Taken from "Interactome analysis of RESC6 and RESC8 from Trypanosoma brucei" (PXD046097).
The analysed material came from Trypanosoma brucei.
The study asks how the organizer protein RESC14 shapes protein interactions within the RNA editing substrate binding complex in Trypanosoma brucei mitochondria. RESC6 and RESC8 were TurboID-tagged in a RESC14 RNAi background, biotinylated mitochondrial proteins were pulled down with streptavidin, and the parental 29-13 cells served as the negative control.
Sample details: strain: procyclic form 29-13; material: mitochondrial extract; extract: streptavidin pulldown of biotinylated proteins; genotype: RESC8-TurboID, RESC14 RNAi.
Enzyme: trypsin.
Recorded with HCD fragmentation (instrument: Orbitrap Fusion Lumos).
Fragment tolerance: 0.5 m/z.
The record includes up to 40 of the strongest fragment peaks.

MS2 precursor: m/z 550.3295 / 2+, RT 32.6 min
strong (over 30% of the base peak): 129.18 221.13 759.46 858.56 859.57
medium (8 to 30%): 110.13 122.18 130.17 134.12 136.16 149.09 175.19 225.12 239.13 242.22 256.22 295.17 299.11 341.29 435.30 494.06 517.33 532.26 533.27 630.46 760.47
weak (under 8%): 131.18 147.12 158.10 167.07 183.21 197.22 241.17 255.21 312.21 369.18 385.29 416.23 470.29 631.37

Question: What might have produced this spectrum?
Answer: LKVELTSGPR
ID confidence: near certain

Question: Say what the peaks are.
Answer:
- y1-NH3, 158.10
- y1, 175.19
- b2-NH3, 225.12
- b2, 242.22
- y2-NH3, 255.21
- y3-NH3, 312.21
- b3, 341.29
- y4, 416.23
- b4, 470.29
- y9 2+, 494.06
- y5, 517.33
- y6, 630.46
- y6 13C, 631.37
- y7, 759.46
- y7 13C, 760.47
- y8, 858.56
- y8 13C, 859.57

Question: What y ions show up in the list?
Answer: y1, y4, y5, y6, y7, y8 and y9.

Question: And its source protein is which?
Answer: Transmembrane protein (Tb03.48K5.720, Q582P1), residues 269 to 278.